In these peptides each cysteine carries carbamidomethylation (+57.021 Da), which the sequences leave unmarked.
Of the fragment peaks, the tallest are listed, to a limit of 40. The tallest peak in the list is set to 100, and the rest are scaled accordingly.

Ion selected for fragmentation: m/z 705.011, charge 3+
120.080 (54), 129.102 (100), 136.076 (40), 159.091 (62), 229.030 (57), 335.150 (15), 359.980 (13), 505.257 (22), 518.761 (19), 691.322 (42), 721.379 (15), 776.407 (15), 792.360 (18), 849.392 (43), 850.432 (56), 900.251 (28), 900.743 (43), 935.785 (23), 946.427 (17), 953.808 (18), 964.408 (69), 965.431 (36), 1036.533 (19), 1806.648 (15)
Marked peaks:
335.150  y2
505.257  y4
691.322  y6
792.360  y7
849.392  y8
964.408  y9
1036.533  b8
518.761  b8++
136.076  Imm-Y
159.091  Imm-W
Peptide: KVQAM[Oxidation]YIWIDGTGEGLRC
Confidence in the match: 0.85
Molecular formula: C92H145N25O28S2
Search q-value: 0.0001
Precursor neutral mass: 2112.011 Da
Stretches of unproven order: K1-W8, G13-E14, G15-L16, R17-C18

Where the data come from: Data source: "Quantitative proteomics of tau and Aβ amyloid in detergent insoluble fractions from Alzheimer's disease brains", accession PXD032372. Species: Homo sapiens. Experimental condition: material: frontal cortex; clinical group: Alzheimer's disease. Digestion: Lys-N. Instrument = Orbitrap Eclipse; fragmentation = HCD.